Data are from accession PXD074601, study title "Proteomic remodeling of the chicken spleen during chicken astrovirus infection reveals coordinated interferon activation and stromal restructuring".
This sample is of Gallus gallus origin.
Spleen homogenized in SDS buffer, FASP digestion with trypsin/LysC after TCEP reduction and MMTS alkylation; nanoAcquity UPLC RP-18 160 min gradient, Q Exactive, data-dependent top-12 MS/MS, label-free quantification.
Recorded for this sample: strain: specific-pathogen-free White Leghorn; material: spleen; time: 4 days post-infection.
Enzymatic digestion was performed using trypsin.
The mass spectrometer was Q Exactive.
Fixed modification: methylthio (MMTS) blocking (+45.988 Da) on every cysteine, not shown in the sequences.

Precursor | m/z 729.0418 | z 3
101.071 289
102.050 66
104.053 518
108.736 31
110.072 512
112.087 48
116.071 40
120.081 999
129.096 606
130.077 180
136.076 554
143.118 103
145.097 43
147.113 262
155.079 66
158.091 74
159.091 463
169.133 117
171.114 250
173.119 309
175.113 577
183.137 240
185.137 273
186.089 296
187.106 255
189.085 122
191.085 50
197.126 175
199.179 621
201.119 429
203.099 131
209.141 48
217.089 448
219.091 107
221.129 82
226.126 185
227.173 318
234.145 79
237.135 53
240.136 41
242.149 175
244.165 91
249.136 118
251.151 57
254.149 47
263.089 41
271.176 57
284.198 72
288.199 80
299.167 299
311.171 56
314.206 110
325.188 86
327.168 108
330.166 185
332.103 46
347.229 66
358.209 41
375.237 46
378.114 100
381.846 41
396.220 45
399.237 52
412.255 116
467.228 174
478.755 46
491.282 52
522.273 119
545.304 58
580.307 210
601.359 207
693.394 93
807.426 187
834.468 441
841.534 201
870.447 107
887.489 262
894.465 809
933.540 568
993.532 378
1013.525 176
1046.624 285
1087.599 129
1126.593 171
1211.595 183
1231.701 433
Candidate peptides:
1. QIKPQTFMSMVSNLLYER 90%
Mods: none; Calculated monoisotopic mass: 2184.1071 Da; Error: -1.6 ppm; Matched intensity: 28%; Backbone bonds with an ion: 8 of 17; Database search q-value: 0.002; Source protein: Proteasome subunit beta type-3 (PSMB3, A0A8V0ZNX9); Species: Gallus gallus; Neutral mass: 2184.104 Da
Annotated peaks: 467.228: y3, 580.307: y4, 693.394: y5, 807.426: y6, 894.465: y7, 993.532: y8, 1211.595: y10, 242.149: b2, 158.091: y1-17, 478.755: b8-18^2, 522.273: b9-18^2, 101.071: a1, 104.053: imm M, 112.087: imm R-17, 120.081: imm F, 136.076: imm Y